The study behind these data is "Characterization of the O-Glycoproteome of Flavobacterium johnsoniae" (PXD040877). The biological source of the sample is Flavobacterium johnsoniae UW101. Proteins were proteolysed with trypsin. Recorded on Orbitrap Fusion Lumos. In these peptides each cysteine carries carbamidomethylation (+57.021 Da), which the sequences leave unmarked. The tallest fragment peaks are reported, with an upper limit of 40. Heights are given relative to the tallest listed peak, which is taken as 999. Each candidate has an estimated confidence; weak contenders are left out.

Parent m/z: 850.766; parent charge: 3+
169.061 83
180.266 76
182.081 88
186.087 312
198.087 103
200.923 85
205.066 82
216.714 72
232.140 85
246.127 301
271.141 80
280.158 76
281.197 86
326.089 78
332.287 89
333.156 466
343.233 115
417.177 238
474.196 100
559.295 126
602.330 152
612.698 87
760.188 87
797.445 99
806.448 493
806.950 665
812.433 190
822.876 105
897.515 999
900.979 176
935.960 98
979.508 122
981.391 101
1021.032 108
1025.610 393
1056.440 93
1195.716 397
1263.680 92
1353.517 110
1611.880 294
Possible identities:
1. ANFLM(ox)GTGMPGFDGIKPVVGAIEGR - 0.90
Elemental formula: C113H180N30O33S2
Cleavages seen: 9 of 24
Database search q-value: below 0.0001
Species: Flavobacterium johnsoniae
Fragment ions: y2 (232.140); y6 (602.330); y9 (897.515); y10 (1025.610); y12 (1195.716); y16 (1611.880); y16^2+ (806.448); y20^2+ (979.508); b2 (186.087); b3 (333.156); y16-H2O^2+ (797.445); b2-NH3 (169.061); internal-M(ox)G (205.066); internal-PGFD (417.177); internal-PGFDG (474.196); y16^2+ isotope (806.950)